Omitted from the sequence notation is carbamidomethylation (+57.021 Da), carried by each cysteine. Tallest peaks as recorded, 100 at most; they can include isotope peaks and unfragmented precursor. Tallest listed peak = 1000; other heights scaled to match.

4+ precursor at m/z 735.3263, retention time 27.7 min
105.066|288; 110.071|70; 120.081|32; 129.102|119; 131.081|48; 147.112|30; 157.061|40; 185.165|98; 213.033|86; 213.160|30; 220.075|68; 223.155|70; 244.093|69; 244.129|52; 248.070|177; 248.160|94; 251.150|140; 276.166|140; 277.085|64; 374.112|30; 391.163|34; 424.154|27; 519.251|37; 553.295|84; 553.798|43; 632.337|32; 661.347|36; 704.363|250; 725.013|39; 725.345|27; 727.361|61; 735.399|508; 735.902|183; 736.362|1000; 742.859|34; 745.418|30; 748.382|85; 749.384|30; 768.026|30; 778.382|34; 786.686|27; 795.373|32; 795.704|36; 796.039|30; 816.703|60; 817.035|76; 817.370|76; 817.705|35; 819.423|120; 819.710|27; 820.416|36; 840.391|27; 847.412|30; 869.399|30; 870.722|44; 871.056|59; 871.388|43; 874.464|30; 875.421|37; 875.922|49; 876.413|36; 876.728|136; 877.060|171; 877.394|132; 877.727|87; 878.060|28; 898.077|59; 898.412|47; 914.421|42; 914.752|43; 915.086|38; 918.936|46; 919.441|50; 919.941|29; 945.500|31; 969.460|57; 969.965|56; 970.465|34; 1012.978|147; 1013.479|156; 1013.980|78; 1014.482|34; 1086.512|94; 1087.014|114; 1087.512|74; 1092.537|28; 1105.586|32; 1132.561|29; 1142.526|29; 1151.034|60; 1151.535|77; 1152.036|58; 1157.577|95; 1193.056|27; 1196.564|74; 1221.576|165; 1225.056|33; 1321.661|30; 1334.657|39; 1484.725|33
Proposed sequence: SCSGVM(ox)EFSTSGHAYTDTGKASGNLETK, probability 99%
Molecular formula: C120H188N34O48S2
Matched intensity: 36%
Cleavages seen: 17 of 27
Observed mass: 2937.276 Da
Order not shown by the fragments: S1-C2, S3-V5, G12-H13, T16-D17, T18-K20, G23-E26
Assigned peaks: Imm-H = 110.071 | Imm-F = 120.081 | y(1)-H2O = 129.102 | y(1) = 147.112 | a(2) = 220.075 | internal SGV = 244.129 | b(2) = 248.070 | y(2) = 248.160 | b(4)-H2O = 374.112 | internal SGVM(ox) = 391.163 | internal M(ox)EF = 424.154 | y(15)(3+) = 519.251 | y(11)(2+) = 553.295 | y(11)(2+) isotope = 553.798 | y(6) = 661.347 | y(14)(2+) = 742.859 | y(7) = 748.382 | y(7) isotope = 749.384 | y(15)(2+) = 778.382 | y(23)(3+) = 816.703 | y(23)(3+) isotope = 817.035 | y(23)(3+) 2nd isotope = 817.370 | y(23)(3+) 3rd isotope = 817.705 | y(8) = 819.423 | y(17)(2+) = 875.421 | y(17)(2+) isotope = 875.922 | y(18)(2+) = 918.936 | y(18)(2+) isotope = 919.441 | y(18)(2+) 2nd isotope = 919.941 | y(19)(2+) = 969.460 | y(19)(2+) isotope = 969.965 | y(19)(2+) 2nd isotope = 970.465 | y(20)(2+) = 1012.978 | y(20)(2+) isotope = 1013.479 | y(20)(2+) 2nd isotope = 1013.980 | y(20)(2+) 3rd isotope = 1014.482 | y(21)(2+) = 1086.512 | y(21)(2+) isotope = 1087.014 | y(21)(2+) 2nd isotope = 1087.512 | y(11) = 1105.586 | y(22)(2+) = 1151.034 | y(22)(2+) isotope = 1151.535 | y(22)(2+) 2nd isotope = 1152.036 | y(13) = 1321.661 | y(14) = 1484.725

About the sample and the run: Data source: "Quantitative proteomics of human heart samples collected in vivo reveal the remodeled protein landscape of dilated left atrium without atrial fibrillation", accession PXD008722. Sample origin: Homo sapiens. Sample conditions: material: right atrium biopsy; clinical group: mitral valve regurgitation; fraction: 10. Enzymatic digestion was performed using trypsin. Instrument used: Q Exactive. Fragmentation used: HCD.